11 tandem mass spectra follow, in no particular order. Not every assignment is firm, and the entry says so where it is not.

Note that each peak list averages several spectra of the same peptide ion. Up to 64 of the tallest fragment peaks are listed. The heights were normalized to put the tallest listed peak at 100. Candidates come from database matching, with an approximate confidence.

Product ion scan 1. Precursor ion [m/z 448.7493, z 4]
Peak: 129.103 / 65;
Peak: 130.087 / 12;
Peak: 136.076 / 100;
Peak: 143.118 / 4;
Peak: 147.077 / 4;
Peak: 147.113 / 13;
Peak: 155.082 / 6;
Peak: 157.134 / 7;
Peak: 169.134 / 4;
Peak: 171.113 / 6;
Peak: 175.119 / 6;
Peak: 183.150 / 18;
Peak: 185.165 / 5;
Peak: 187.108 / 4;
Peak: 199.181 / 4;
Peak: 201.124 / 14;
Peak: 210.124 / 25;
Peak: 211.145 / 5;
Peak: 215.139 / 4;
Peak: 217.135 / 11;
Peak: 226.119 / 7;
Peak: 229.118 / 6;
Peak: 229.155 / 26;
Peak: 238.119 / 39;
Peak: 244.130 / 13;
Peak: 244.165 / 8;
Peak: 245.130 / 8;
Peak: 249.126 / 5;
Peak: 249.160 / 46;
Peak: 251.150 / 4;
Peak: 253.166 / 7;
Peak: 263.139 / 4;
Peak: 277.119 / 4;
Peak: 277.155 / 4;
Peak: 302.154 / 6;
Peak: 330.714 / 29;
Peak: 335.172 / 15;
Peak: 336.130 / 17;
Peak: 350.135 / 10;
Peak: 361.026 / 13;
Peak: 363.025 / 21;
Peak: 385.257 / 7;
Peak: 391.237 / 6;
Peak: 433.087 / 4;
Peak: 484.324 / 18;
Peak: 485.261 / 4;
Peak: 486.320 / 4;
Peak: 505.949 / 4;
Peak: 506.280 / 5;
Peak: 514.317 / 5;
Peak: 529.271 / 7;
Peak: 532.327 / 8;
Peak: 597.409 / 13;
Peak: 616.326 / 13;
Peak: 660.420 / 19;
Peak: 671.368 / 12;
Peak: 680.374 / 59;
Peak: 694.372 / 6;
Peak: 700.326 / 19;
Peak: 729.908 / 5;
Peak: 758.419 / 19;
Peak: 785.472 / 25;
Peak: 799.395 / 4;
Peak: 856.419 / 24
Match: YIGVGERIEDLRPFK - high
Calculated mass: 1790.9679 Da | Explained intensity: 45% | Backbone bonds with an ion: 6 of 14
Annotated peaks: 136.076 imm Y, 129.103 y1-H2O, 680.374 y11++, 249.160 a2, 330.714 y5++, 758.419 y13++, 660.420 y5, 147.113 y1, 671.368 y11-H2O++, 130.087 y1-NH3, 391.237 y3, 514.317 int. LRPF, 506.280 y13+++ isotope, 729.908 y12++, 505.949 y13+++, 277.155 b2

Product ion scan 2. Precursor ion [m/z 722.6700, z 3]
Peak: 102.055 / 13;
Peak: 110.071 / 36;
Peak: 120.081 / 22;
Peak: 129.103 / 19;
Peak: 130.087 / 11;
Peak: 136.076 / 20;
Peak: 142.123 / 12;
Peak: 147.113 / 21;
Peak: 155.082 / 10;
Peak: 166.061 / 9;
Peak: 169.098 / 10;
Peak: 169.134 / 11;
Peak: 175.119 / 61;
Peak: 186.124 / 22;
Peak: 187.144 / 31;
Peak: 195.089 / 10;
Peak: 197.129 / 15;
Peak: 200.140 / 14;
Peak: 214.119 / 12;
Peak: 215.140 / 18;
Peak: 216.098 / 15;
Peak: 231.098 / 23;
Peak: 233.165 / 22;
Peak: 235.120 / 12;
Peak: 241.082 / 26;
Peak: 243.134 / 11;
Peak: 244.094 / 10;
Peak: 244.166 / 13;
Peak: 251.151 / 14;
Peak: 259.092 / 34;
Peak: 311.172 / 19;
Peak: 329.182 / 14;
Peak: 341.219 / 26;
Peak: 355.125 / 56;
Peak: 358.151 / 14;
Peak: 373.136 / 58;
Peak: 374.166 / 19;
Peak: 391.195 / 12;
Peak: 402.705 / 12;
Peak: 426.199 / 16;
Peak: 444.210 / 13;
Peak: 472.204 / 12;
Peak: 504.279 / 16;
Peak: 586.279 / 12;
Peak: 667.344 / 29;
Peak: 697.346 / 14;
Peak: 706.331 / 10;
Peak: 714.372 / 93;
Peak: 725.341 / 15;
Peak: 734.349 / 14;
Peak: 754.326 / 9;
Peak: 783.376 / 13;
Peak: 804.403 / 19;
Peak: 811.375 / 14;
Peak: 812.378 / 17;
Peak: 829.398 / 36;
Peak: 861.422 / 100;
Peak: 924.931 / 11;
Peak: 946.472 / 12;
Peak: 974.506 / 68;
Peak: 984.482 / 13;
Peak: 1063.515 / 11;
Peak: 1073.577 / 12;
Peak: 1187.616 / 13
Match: CGIATTACEENVIGHYITDR - high
Calculated mass: 2164.9881 Da | Explained intensity: 41% | Backbone bonds with an ion: 9 of 19
Annotated peaks: 861.422 y7, 974.506 y8, 175.119 y1, 373.136 int. EEN, 355.125 int. EEN-H2O, 110.071 imm H, 667.344 y5, 136.076 imm Y, 804.403 y6, 374.166 y3-NH3, 504.279 y4, 358.151 int. GHY, 1187.616 y10, 102.055 imm E, 391.195 y3, 1073.577 y9, 472.204 int. EENV, 402.705 y6++

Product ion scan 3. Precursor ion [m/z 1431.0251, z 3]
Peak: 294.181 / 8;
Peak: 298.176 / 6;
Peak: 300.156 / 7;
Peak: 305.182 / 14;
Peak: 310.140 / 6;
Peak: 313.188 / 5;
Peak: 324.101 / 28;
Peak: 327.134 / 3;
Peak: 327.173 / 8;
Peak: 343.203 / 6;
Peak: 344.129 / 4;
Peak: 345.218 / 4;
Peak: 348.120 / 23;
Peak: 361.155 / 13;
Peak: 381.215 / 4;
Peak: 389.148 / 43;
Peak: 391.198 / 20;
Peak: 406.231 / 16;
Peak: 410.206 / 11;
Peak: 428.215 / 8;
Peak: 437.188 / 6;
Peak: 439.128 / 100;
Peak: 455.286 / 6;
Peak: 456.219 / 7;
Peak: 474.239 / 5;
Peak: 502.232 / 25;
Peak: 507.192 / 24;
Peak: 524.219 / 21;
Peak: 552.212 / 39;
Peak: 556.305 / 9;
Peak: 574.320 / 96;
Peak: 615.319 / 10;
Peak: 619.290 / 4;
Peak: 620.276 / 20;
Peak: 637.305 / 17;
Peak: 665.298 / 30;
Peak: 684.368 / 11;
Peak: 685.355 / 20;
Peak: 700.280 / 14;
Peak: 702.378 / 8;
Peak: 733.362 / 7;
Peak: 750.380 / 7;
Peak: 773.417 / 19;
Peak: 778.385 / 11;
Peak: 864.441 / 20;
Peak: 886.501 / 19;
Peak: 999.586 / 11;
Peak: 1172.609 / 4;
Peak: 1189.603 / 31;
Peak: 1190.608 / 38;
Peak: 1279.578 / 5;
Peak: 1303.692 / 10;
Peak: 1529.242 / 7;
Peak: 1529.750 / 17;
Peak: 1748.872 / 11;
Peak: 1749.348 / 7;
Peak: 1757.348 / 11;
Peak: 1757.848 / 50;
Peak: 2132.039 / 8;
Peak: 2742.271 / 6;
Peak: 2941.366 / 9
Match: YC(+57.02)DILLPDLMPTEQEDLISHESAGNMGYVILAQPATSAK - high
Calculated mass: 4290.0534 Da | Explained intensity: 61% | Backbone bonds with an ion: 14 of 38
Annotated peaks: 439.128 b3, 574.320 y6, 389.148 int. C(+57.02)DI, 552.212 b4, 665.298 b5, 324.101 b2, 502.232 int. C(+57.02)DIL, 524.219 a4, 685.355 y7-NH3, 886.501 y9, 773.417 y8, 637.305 a5, 1529.750 y29++ isotope, 406.231 y4, 305.182 y3, 700.280 int. PTEQED, 778.385 b6, 1757.348 y33++, 684.368 y7-H2O, 999.586 y10, 556.305 y6-H2O, 428.215 int. PATSA, 702.378 y7, 2132.039 y21, 750.380 a6, 1529.242 y29++, 455.286 int. DILL, 313.188 int. LAQ

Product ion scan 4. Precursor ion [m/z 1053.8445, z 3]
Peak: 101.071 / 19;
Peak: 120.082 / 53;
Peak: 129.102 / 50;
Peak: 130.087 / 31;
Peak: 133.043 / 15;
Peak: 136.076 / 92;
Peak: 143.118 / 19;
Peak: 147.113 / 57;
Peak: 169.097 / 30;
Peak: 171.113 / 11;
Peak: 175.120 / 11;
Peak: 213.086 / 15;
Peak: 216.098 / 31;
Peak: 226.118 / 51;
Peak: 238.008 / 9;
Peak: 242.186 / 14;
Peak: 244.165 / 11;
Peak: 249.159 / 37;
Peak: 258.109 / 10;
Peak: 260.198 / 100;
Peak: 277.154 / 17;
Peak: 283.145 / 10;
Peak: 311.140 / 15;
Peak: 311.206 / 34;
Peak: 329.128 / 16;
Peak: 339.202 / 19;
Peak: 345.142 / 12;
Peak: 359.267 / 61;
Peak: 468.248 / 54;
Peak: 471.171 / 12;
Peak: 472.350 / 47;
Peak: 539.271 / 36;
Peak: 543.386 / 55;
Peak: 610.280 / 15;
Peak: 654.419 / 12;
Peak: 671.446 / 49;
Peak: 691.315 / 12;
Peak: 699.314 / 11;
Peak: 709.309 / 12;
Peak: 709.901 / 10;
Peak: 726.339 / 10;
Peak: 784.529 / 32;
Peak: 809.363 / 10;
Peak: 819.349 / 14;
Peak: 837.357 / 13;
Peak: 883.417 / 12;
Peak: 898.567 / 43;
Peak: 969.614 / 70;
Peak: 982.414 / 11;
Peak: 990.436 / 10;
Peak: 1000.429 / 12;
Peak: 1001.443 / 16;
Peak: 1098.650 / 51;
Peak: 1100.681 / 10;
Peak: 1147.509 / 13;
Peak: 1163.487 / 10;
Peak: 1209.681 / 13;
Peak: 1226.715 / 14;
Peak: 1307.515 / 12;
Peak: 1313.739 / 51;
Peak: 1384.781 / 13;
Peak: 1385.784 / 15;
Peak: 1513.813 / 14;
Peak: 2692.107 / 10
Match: YLSDETQ(+0.98)YFC(+57.02)PAGLEASQEANLQALVLK - moderate / YLSDETQYFC(+57.02)PAGLEASQ(+0.98)EANLQALVLK - very low
Annotated peaks for the leading candidate: 260.198 y2, 136.076 imm Y, 969.614 y9, 359.267 y3, 147.113 y1, 543.386 y5, 468.248 int. PAGLE, 120.082 imm F, 226.118 int. PAG, 1313.739 y12, 1098.650 y10, 129.102 y1-H2O, 671.446 y6, 472.350 y4, 898.567 y8, 249.159 a2, 784.529 y7, 130.087 y1-NH3, 216.098 int. SQ, 169.097 int. PA, 101.071 imm Q, 339.202 int. PAGL, 143.118 int. GL-CO, 277.154 b2, 329.128 int. C(+57.02)PA, 311.140 int. YF, 133.043 imm C(cam), 1385.784 y13 isotope, 1226.715 y11, 242.186 y2-H2O, 1513.813 y14, 1384.781 y13, 1209.681 y11-NH3, 654.419 y6-NH3, 471.171 int. YFC(+57.02), 345.142 int. SQE, 709.309 b6, 171.113 int. GL, 258.109 int. QE, 283.145 int. YF-CO

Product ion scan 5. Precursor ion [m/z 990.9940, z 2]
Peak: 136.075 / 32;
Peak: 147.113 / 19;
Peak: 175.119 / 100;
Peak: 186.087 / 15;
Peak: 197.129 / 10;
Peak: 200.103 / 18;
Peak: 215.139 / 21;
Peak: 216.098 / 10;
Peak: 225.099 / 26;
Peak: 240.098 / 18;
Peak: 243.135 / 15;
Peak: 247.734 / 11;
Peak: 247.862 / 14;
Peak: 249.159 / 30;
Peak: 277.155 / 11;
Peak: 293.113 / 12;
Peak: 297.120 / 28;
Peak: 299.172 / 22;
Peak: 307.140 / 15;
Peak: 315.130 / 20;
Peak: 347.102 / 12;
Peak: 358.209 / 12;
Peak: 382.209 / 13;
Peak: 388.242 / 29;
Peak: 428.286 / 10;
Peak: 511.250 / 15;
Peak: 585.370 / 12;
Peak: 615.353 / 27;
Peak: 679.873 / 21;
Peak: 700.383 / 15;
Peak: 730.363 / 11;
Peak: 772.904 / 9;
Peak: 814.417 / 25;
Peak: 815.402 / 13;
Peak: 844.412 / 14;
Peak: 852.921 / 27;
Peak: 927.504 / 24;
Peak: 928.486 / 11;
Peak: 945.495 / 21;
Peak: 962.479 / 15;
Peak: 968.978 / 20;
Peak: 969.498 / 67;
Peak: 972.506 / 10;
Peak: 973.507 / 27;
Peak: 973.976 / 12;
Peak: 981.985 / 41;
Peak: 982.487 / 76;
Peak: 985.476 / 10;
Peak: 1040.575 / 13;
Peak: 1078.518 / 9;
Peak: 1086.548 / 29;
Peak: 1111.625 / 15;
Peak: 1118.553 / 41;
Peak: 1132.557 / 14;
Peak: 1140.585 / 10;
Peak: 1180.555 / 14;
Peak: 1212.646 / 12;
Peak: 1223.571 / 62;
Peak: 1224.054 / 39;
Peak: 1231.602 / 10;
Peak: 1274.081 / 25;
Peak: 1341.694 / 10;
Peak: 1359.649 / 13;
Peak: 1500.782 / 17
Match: YIC(+57.02)GEETALINSLEGRR - high
Calculated mass: 1979.9735 Da | Explained intensity: 36% | Backbone bonds with an ion: 6 of 16
Annotated peaks: 175.119 y1, 982.487 parent-NH3++, 981.985 parent-H2O++, 136.075 imm Y, 249.159 a2, 388.242 y3, 615.353 y11++, 852.921 y15++, 814.417 y7-NH3, 927.504 y8-NH3, 679.873 y12++, 1111.625 y10-NH3, 844.412 y15-NH3++, 347.102 int. C(+57.02)GE, 277.155 b2, 772.904 y14++

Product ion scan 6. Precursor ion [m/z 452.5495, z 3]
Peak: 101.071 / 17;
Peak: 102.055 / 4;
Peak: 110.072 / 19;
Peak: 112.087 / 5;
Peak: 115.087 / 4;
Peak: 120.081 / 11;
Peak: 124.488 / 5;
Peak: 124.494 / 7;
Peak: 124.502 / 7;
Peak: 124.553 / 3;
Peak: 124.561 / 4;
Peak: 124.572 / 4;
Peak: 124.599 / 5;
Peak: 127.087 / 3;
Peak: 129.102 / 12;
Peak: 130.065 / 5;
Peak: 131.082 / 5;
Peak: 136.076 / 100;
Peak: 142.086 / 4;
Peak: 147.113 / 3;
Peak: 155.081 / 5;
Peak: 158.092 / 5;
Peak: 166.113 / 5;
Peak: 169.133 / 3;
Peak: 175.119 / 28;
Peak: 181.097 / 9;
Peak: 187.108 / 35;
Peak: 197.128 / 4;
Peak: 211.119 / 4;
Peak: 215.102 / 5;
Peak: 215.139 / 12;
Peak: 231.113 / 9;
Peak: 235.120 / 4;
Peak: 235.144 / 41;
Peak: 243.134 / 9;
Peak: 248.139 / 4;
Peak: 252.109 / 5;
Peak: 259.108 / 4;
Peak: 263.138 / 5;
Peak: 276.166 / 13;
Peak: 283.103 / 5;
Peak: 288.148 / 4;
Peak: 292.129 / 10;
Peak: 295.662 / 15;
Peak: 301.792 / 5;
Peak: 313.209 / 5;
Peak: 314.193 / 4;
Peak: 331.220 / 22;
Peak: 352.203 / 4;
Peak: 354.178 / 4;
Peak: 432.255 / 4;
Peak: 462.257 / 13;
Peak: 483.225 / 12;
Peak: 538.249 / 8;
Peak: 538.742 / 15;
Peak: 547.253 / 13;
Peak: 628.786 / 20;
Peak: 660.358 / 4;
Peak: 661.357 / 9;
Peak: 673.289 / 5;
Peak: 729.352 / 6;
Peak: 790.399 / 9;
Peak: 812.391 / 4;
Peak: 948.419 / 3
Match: VYQFQDEDRR - very high
Calculated mass: 1354.6266 Da | Explained intensity: 52% | Backbone bonds with an ion: 6 of 9
Annotated peaks: 136.076 imm Y, 235.144 a2, 175.119 y1, 331.220 y2, 628.786 y9++, 101.071 imm Q, 538.742 y8-NH3++, 547.253 y8++, 483.225 y7++, 120.081 imm F, 292.129 int. YQ, 112.087 imm R-NH3, 263.138 b2, 158.092 y1-NH3, 166.113 y2++, 673.289 y5-NH3, 313.209 y2-H2O, 102.055 imm E, 288.148 y4++, 314.193 y2-NH3, 948.419 y7-NH3

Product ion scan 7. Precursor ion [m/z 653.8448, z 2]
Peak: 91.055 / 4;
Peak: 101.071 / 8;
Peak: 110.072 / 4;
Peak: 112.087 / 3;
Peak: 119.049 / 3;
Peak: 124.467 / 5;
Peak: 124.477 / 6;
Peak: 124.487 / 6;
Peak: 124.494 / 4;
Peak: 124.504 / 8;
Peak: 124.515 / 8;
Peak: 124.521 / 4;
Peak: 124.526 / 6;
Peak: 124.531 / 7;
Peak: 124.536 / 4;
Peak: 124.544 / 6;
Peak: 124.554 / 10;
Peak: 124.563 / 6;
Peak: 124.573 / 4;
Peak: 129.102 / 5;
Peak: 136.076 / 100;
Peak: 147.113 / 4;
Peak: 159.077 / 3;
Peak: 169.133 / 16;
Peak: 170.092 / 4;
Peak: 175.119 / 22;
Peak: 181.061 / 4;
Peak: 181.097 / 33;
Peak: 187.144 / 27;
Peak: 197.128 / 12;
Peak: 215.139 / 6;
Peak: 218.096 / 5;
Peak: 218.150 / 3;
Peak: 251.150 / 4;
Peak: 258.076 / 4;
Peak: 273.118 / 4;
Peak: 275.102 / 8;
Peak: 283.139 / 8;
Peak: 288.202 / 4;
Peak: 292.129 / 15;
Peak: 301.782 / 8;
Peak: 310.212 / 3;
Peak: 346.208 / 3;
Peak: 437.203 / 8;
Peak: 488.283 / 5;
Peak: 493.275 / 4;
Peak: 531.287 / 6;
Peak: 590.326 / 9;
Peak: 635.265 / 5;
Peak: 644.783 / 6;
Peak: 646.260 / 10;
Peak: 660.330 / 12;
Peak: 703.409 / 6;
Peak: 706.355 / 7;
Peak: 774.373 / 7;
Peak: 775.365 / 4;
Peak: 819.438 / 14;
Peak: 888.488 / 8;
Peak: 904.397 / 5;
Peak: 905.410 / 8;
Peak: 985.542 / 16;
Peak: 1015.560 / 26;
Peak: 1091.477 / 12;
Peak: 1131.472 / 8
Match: YQPVLC(+57.02)TVQAK - very high
Calculated mass: 1305.6751 Da | Explained intensity: 33% | Backbone bonds with an ion: 6 of 10
Annotated peaks: 136.076 imm Y, 1015.560 y9, 292.129 b2, 819.438 y7, 101.071 imm Q, 275.102 b2-NH3, 706.355 y6, 129.102 y1-H2O, 147.113 y1, 218.150 y2, 310.212 int. PVL, 346.208 y3

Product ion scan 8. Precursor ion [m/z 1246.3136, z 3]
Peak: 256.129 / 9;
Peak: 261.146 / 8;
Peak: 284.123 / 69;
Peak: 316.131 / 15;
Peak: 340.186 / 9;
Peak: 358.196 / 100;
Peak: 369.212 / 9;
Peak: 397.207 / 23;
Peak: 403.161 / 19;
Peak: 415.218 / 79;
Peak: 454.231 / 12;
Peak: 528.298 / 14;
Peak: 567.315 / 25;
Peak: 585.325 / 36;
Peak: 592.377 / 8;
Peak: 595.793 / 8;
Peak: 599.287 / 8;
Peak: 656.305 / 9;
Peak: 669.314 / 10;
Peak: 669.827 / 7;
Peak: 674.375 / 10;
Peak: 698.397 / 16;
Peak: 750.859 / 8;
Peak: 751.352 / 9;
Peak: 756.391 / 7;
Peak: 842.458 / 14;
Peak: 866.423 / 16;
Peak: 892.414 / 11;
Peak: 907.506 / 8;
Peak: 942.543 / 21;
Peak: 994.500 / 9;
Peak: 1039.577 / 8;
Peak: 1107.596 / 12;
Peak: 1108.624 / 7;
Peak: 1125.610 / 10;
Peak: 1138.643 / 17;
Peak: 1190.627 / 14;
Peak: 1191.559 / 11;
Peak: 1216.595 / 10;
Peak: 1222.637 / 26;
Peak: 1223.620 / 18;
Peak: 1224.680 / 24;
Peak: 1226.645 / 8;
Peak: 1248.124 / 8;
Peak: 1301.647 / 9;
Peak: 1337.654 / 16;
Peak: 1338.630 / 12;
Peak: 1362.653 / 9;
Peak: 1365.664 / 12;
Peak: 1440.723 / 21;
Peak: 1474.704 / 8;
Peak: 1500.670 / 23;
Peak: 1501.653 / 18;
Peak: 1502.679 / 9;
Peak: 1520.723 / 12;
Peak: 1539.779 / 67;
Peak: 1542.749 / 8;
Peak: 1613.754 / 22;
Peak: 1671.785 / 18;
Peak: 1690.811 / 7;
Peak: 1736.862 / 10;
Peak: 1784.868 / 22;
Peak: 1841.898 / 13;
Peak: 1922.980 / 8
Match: WESPVGPIKLDFAVPVADKDEHGLQFYIGLGPEL - high
Calculated mass: 3735.9188 Da | Explained intensity: 53% | Backbone bonds with an ion: 16 of 33
Annotated peaks: 358.196 y3, 415.218 y4, 284.123 int. GPE, 1539.779 b14, 585.325 y6, 1222.637 b11, 567.315 y6-H2O, 397.207 y4-H2O, 1440.723 b13, 403.161 b3, 698.397 y7, 866.423 b8, 316.131 b2, 528.298 y5, 1107.596 b10, 340.186 y3-H2O, 656.305 b6, 994.500 b9, 599.287 b5, 261.146 y2, 592.377 int. PVGPIK

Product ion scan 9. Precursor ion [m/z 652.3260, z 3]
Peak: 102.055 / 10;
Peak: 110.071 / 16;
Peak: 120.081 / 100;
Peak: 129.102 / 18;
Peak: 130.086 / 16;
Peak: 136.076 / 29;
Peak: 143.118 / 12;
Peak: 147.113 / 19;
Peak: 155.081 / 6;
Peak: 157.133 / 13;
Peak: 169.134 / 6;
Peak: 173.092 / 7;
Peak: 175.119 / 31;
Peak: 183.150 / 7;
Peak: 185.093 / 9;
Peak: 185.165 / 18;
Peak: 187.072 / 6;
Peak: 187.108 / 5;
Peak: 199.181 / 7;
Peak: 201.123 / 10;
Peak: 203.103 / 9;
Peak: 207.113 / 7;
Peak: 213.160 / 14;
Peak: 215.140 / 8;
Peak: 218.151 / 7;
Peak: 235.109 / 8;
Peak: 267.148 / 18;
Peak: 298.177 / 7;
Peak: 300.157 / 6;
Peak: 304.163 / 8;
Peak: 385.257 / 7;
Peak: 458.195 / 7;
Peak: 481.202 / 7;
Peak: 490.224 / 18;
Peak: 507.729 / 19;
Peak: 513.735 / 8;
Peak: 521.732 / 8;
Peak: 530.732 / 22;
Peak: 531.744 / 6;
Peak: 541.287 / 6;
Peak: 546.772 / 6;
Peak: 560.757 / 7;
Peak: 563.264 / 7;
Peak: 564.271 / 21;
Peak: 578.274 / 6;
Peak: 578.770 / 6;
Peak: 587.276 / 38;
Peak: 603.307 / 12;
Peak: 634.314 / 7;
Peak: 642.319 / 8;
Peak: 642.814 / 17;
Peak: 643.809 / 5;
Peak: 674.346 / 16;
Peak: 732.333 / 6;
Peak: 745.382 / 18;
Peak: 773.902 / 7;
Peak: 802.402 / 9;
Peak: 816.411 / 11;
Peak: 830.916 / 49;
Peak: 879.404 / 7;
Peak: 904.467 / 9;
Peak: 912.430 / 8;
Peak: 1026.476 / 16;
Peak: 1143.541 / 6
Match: FFGGPVGLDNLAAAIGEER with a sodium ion in place of a proton (+21.982 Da) (unlocalised) - very high
Annotated peaks: 120.081 imm F, 830.916 y17++, 175.119 y1, 745.382 y7, 267.148 a2, 490.224 y4, 674.346 y6, 1026.476 b10, 603.307 y5, 816.411 y8, 102.055 imm E, 802.402 y16++, 904.467 y18++, 912.430 b9, 304.163 y2, 773.902 y15++, 155.081 int. GP, 300.157 int. IGE, 187.072 int. GE

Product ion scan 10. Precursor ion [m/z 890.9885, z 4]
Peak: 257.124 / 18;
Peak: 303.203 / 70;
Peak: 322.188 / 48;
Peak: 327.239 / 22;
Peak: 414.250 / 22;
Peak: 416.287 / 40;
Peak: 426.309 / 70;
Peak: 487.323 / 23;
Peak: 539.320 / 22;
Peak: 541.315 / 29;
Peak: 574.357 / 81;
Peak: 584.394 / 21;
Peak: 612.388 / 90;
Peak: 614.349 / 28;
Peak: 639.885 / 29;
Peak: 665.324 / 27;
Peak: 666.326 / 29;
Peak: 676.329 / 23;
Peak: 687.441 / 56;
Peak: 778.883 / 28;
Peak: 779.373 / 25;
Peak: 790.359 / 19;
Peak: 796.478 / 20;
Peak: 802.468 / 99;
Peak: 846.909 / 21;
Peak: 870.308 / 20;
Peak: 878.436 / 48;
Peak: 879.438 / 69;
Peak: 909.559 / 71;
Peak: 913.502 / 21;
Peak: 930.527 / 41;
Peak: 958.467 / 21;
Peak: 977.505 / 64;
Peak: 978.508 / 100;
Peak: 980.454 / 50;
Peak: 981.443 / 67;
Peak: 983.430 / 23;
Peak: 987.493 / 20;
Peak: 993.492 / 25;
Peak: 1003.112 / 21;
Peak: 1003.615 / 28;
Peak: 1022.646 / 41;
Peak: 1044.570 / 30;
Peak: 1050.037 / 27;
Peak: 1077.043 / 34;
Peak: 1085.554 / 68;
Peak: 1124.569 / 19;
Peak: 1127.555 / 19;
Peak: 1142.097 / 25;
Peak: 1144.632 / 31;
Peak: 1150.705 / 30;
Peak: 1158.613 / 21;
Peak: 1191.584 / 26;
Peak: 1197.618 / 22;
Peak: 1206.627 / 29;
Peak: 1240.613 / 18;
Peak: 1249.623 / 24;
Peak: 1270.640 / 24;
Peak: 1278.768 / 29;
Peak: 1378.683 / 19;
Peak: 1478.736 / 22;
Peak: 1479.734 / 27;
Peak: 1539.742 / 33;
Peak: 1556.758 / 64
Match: VVKVWPSILQQIAIAKTEPGDENNQDISALVGK - very high
Calculated mass: 3559.9250 Da | Explained intensity: 58% | Backbone bonds with an ion: 21 of 32
Annotated peaks: 802.468 y8, 612.388 b5, 574.357 y6, 909.559 b8, 426.309 b4, 303.203 y3, 1085.554 y21++, 1556.758 y15, 687.441 y7, 930.527 y9, 1022.646 b9, 416.287 y4, 1077.043 y21-NH3++, 1539.742 y15-NH3, 1044.570 y10, 1150.705 b10, 1278.768 b11, 639.885 b11++, 778.883 y15++, 1050.037 y20++, 993.492 y19++, 779.373 y15++ isotope, 1142.097 y22++, 1270.640 y12-NH3, 487.323 y5, 539.320 int. PSILQ, 327.239 b3, 414.250 int. KVW, 1197.618 y23-NH3++, 584.394 a5, 913.502 y9-NH3, 1158.613 y11, 796.478 b7, 257.124 int. QQ

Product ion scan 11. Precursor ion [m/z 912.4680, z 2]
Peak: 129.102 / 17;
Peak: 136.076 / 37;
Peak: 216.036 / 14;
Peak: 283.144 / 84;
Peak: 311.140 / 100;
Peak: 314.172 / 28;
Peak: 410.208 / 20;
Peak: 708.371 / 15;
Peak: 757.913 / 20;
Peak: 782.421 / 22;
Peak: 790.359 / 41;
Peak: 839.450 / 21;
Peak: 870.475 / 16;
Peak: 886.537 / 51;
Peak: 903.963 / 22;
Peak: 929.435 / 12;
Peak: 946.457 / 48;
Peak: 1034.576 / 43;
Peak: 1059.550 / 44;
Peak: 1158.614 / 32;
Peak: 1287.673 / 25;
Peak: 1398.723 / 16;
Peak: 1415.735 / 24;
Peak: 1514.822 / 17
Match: YFVQQVIRPSSKENE - high
Calculated mass: 1822.9214 Da | Explained intensity: 63% | Backbone bonds with an ion: 6 of 14
Annotated peaks: 311.140 b2, 283.144 a2, 946.457 y8, 1059.550 y9, 1034.576 b8, 790.359 y7, 136.076 imm Y, 1158.614 y10, 903.963 parent-NH3++, 410.208 b3, 929.435 y8-NH3

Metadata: Sample source (organism): Escherichia coli. Fragmented using HCD.